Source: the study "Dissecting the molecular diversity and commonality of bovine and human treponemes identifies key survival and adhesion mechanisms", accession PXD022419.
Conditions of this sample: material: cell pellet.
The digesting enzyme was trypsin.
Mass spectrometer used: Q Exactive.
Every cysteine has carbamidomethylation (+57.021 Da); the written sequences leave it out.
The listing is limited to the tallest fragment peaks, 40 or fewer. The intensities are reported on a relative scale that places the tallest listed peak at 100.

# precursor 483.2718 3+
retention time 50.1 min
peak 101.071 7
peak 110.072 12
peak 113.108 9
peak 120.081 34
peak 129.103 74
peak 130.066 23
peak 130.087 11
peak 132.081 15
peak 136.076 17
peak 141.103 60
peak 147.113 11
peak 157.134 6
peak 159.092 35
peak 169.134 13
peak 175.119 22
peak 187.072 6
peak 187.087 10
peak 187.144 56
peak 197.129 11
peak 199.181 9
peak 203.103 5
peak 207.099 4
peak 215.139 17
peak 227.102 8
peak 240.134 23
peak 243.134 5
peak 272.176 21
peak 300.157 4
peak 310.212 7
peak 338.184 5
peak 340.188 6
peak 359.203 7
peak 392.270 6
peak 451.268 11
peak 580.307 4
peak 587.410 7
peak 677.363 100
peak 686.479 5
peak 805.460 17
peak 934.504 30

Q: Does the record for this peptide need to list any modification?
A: No reportable modification.

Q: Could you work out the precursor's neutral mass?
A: 1446.794 Da, the result of (m/z minus 1.00728) times 3.

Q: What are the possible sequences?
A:
1) LWTLEKPELYR - fairly high, 95%

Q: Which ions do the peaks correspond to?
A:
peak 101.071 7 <n/a>
peak 110.072 12 <n/a>
peak 113.108 9 <n/a>
peak 120.081 34 <n/a>
peak 129.103 74 <n/a>
peak 130.066 23 <n/a>
peak 130.087 11 <n/a>
peak 132.081 15 <n/a>
peak 136.076 17 <Imm-Y>
peak 141.103 60 <n/a>
peak 147.113 11 <n/a>
peak 157.134 6 <n/a>
peak 159.092 35 <Imm-W>
peak 169.134 13 <n/a>
peak 175.119 22 <y1>
peak 187.072 6 <n/a>
peak 187.087 10 <n/a>
peak 187.144 56 <n/a>
peak 197.129 11 <n/a>
peak 199.181 9 <n/a>
peak 203.103 5 <n/a>
peak 207.099 4 <n/a>
peak 215.139 17 <n/a>
peak 227.102 8 <n/a>
peak 240.134 23 <n/a>
peak 243.134 5 <n/a>
peak 272.176 21 <a2>
peak 300.157 4 <n/a>
peak 310.212 7 <n/a>
peak 338.184 5 <y2>
peak 340.188 6 <int PEL>
peak 359.203 7 <n/a>
peak 392.270 6 <n/a>
peak 451.268 11 <y3>
peak 580.307 4 <y4>
peak 587.410 7 <n/a>
peak 677.363 100 <y5>
peak 686.479 5 <n/a>
peak 805.460 17 <y6>
peak 934.504 30 <y7>

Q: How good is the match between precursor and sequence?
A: Using the theoretical m/z of 483.2696, one obtains an error of +4.5 ppm.

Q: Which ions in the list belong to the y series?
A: y1, y2, y3, y4, y5, y6 and y7.

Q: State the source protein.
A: Beta-galactosidase (HMPREF9195_01651, A0AA87TEP4, Treponema medium), residues 239 to 249.